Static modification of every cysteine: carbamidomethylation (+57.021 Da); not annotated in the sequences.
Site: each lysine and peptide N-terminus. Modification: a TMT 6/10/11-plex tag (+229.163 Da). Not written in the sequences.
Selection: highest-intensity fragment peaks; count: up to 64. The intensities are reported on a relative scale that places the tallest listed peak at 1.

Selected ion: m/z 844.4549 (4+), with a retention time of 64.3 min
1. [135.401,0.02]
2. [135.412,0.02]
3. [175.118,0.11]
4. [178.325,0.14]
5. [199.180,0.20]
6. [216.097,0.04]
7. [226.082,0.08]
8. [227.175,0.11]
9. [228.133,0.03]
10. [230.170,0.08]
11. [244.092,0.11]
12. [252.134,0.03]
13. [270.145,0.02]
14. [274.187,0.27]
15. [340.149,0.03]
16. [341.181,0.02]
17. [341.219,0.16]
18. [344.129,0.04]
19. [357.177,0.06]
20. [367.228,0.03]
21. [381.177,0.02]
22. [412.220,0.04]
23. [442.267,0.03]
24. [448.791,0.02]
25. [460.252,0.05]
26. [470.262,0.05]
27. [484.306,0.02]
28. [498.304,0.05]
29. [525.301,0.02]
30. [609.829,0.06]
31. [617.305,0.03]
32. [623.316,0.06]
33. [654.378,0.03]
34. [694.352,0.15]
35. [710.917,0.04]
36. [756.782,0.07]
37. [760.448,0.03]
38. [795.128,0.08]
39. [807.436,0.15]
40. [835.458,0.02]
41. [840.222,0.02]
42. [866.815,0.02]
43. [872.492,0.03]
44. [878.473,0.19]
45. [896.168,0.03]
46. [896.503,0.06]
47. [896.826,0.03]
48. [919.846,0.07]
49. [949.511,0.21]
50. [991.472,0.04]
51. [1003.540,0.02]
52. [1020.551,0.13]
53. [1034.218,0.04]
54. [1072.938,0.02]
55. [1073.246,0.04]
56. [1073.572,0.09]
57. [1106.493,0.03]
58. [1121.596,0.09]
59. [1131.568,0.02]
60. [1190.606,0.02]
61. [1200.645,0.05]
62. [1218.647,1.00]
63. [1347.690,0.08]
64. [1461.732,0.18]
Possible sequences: unidentified
Measured neutral mass: 3373.790 Da

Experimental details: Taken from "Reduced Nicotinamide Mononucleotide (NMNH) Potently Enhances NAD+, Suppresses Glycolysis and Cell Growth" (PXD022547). This sample is of Homo sapiens origin. The sample: material: cultured cells. The digestion used trypsin. Tandem mass spectra were obtained on Orbitrap Fusion Lumos by means of HCD fragmentation.